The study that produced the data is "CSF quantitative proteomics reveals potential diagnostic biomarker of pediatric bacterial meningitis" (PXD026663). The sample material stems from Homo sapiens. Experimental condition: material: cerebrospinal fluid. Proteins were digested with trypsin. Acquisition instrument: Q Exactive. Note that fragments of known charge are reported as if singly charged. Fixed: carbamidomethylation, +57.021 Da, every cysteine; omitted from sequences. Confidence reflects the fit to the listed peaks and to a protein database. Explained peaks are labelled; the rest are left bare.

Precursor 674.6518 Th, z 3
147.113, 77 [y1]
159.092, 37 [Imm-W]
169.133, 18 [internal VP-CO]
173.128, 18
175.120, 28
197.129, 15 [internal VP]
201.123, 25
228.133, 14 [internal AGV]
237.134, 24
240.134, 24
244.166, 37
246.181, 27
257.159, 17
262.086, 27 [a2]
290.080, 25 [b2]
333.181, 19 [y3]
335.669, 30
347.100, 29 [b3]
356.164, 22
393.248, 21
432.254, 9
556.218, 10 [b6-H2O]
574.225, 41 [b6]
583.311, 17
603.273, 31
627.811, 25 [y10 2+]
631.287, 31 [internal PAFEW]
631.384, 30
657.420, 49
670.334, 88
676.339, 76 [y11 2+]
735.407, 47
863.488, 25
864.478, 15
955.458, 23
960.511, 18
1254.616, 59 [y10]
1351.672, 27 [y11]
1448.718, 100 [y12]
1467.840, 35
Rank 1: CEGAGVPPPAFEWYKGEK (confidence 0.90)
Modifications: only the fixed ones
Molecular formula: C93H132N22O27S
Precursor error: -0.9 ppm
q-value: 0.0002
Source protein: Neuronal growth regulator 1 (NEGR1, Q7Z3B1)
Taxon: Homo sapiens
Neutral mass: 2020.934 Da
Order not fixed by the main ion series: C1-E2, A4-V6, P9-K15, G16-E17